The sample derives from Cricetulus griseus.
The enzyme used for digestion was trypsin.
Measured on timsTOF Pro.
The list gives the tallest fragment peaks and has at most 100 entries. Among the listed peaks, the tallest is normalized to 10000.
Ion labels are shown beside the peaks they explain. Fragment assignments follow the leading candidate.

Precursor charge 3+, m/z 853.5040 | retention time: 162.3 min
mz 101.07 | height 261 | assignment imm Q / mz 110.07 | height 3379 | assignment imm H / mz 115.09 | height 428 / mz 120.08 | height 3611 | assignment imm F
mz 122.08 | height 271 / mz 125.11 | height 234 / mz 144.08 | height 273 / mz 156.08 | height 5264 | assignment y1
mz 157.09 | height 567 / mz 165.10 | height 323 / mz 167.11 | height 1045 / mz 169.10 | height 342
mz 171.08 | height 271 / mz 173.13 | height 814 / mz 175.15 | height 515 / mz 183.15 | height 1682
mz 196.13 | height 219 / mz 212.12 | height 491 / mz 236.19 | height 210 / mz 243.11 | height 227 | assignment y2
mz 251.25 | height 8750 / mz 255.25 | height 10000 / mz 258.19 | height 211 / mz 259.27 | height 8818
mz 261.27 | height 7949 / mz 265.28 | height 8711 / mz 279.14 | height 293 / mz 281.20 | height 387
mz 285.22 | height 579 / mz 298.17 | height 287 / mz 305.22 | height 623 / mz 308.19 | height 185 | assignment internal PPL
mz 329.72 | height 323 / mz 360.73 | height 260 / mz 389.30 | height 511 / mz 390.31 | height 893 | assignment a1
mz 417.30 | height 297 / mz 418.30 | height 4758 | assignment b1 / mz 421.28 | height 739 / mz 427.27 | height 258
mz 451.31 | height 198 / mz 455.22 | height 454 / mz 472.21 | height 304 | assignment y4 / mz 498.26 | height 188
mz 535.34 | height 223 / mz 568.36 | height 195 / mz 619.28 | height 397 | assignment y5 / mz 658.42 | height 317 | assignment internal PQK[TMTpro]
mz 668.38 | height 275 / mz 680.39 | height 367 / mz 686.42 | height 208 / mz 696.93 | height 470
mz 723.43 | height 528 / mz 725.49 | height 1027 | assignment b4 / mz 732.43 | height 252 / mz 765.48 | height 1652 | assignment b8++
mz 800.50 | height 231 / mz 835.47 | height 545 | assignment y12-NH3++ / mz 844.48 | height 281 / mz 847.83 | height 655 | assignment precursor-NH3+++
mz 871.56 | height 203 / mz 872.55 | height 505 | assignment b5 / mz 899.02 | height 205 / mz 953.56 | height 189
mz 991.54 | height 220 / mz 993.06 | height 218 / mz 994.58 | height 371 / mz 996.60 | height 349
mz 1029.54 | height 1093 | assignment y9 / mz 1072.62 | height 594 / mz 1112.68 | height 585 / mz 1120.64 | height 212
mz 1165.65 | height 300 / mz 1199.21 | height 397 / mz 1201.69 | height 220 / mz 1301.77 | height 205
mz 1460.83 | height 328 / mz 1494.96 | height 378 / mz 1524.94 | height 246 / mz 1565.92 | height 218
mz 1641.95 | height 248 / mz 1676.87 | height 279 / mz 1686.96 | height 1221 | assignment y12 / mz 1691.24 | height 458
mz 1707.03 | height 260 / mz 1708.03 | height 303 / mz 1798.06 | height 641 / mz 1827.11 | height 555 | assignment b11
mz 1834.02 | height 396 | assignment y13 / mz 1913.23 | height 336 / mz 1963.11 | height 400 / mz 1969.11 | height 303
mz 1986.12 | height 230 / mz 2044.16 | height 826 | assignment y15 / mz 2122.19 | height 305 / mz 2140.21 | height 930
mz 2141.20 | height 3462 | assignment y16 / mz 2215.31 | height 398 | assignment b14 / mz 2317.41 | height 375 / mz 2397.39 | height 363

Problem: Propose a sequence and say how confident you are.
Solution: [TMTpro]-IPPLFPQK[TMTpro]PLSLFQTSH
Probability: 99%

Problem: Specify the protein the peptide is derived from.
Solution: Cell cycle and apoptosis regulator protein 2 isoform X2 (Ccar2, A0A9J7F066), residues 199 to 215 (other genes whose proteins hold it: 1).

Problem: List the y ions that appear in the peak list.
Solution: y1, y2, y4, y5, y9, y12, y13, y15 and y16.

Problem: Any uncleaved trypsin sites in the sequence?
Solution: Missed sites: 0.

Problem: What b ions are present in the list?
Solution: b1, b4, b5, b8, b11 and b14.